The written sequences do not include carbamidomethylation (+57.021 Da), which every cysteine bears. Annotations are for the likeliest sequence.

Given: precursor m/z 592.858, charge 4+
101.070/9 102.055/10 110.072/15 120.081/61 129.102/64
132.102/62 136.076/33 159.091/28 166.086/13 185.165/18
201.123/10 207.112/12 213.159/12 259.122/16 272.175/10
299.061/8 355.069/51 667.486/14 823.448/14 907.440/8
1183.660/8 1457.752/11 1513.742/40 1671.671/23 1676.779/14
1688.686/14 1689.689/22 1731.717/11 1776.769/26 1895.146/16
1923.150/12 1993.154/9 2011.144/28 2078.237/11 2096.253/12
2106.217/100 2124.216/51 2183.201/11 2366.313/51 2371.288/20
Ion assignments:
132.10	y1 +L
667.49	b6
1923.15	b16
2124.22	b19 +GGS
2106.22	b19-H2O
102.06	Imm-E
136.08	Imm-Y
159.09	Imm-W
Putative peptide: KIKIIAPPERKYSVWIGGSIL (0.60)

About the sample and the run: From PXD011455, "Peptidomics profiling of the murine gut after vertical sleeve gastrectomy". Species of origin: Mus musculus. The sample: extract: 80% acetonitrile supernatant, HLB solid phase extraction, reduced and alkylated peptides. The samples were not digested with a protease. The mass spectrometer used for acquisition was Q Exactive.